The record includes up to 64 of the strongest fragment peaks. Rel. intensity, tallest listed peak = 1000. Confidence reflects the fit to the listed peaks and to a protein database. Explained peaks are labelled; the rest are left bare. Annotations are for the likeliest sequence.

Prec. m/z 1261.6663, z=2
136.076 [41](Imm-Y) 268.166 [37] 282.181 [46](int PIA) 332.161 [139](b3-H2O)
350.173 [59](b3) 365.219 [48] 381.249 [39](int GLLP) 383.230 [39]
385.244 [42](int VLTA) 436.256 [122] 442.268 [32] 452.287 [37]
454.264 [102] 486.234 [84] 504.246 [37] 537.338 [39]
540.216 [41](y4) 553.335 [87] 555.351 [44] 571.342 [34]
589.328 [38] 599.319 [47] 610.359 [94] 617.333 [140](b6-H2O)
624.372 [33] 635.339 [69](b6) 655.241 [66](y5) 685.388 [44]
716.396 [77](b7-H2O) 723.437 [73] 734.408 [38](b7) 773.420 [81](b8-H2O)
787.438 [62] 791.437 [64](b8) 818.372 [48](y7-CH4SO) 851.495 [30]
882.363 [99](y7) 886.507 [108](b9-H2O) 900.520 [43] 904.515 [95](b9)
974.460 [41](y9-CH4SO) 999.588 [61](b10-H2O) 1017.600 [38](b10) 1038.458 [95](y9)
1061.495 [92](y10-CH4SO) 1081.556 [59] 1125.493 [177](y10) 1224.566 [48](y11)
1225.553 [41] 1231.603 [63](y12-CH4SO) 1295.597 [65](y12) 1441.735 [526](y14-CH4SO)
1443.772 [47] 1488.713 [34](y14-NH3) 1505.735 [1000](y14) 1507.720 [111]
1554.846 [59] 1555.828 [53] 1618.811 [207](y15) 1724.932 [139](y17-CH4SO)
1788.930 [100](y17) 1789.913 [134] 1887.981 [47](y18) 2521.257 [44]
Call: YSVLTAVGLLPIAVSGVNIDDM[Oxidation]MK
How sure: 50%
Close rivals: YSVLTAVGLLPIAVSGVNIDDMM[Oxidation]K 45%
Positional isomers that this scan does not fully resolve.
Taxon: Bacillus subtilis

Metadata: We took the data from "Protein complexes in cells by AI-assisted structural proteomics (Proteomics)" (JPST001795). Species: Bacillus subtilis subsp. subtilis str. 168. Sample details: strain: 168. The digest was prepared with trypsin. Acquisition instrument: Q Exactive.